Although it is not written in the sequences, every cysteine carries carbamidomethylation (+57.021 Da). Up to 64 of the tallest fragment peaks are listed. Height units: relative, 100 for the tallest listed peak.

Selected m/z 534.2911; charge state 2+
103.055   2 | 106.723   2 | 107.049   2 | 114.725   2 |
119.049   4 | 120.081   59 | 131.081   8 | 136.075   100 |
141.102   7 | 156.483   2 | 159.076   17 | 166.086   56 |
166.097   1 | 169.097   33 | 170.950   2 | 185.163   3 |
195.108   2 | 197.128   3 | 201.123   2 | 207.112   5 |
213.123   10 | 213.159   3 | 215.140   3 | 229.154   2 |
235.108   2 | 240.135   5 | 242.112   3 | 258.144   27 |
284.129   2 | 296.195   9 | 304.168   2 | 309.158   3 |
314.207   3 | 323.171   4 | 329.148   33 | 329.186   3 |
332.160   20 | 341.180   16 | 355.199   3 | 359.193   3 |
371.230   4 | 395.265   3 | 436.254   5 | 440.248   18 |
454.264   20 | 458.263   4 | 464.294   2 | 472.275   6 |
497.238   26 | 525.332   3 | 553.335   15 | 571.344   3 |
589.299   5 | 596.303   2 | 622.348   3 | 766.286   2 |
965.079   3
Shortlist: {"SAVITVPAYF": 0.99}
Modifications: none
Share of listed intensity explained: 80%
Cleavages seen: 7 of 9
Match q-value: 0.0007
Taxon: Homo sapiens
Peptide ends: one end was not made by the enzyme
Order not shown by the fragments: S1-A2, P7-A8
Peak identities: immonium F = 120.081, a2+ = 131.081, immonium Y = 136.075, PA-CO internal = 141.102, b2+ = 159.076, y1+ = 166.086, PA internal = 169.097, VI-CO internal = 185.163, VP internal = 197.128, TV internal = 201.123, AY-CO internal = 207.112, VI internal = 213.159, IT internal = 215.140, AY internal = 235.108, b3-H2O+ = 240.135, b3+ = 258.144, VIT-H2O internal = 296.195, VIT internal = 314.207, y2+ = 329.148, PAY internal = 332.160, b4+ = 371.230, b5-H2O+ = 454.264, b5+ = 472.275, y4+ = 497.238, b6-H2O+ = 553.335, b6+ = 571.344, y5+ = 596.303

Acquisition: The origin of the sample is Homo sapiens. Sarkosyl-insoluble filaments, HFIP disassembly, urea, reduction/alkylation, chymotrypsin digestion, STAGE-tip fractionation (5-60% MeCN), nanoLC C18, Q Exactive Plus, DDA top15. Sample details: material: prefrontal cortex, sarkosyl-insoluble filament extract; clinical group: FTLD-TDP type C; extract: sarkosyl-insoluble, chymotrypsin digest; fraction: 1. The digesting enzyme was chymotrypsin. Spectra were recorded on Q Exactive Plus using HCD fragmentation.